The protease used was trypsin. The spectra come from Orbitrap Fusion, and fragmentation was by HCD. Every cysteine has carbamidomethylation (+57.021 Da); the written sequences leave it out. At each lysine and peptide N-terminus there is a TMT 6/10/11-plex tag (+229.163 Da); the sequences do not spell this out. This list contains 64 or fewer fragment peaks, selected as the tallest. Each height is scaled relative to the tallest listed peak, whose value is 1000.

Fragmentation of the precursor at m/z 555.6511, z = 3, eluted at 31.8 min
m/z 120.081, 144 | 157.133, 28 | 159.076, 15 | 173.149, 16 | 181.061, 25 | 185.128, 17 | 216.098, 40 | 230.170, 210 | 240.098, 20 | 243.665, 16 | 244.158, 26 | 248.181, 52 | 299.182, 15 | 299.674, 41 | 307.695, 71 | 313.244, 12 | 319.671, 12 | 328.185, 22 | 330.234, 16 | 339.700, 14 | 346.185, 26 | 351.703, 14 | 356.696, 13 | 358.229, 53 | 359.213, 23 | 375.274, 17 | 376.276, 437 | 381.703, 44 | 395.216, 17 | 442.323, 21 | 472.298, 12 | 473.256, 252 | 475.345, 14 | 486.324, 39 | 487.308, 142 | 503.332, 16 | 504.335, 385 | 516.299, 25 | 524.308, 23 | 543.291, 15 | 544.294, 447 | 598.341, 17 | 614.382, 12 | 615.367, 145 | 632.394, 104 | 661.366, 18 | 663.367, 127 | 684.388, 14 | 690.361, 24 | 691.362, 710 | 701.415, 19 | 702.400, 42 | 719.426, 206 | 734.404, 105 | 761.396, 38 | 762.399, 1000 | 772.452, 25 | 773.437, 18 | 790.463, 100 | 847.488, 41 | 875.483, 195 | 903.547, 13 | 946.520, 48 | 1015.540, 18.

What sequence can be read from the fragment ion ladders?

The neutral mass calculated from the precursor m/z 555.6511 and charge 3+ is 1663.931 Da.

Start at 19.018 (water plus a proton) and follow the y series from the C-terminus:
y1 376.276: +357.258 = K(+229.16)
y2 504.335: +128.059 = Q
y3 632.394: +128.059 = Q
y4 719.426: +87.032 = S
y5 790.463: +71.037 = A
y6 903.547: +113.084 = L/I
Intact peptide (MH+) less the final y ion: 761.39 = an unresolved gap

The b series goes from the N-terminus, and its starting value is a proton (1.007):
b1 358.229: +357.222 = Q with the terminal +229.16
b2 473.256: +115.027 = D
b3 544.294: +71.038 = A
b4 691.362: +147.068 = F
b5 762.399: +71.037 = A
b6 875.483: +113.084 = L/I
b7 946.520: +71.037 = A

The peptide that matches is QDAFALASQQK, with a calculated mass of 1663.930 Da. Telling L from I takes more than these masses.

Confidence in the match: 99%
Fragment assignments:
ion	m/z
y1 +K	376.276
y2 +Q	504.335
y3 +Q	632.394
y4 +S	719.426
y5 +A	790.463
y6 +L	903.547
b1 +Q	358.229
b2 +D	473.256
b3 +A	544.294
b4 +F	691.362
b5 +A	762.399
b6 +L	875.483
b7 +A	946.520
y2-H2O	486.324
y2-NH3	487.308
y2-NH3 2+	244.158
y3-H2O	614.382
y3-NH3	615.367
y4-H2O	701.415
y4-NH3	702.400
y4-NH3 2+	351.703
y5-H2O	772.452
y5-NH3	773.437
b8-H2O	1015.540
a1	330.234
a3	516.299
a4	663.367
a5	734.404
a6	847.488
int(AL-CO)	157.133
int(AS)	159.076
int(AL)	185.128
int(SQ)	216.098
imm(F)	120.081
tag ion	230.170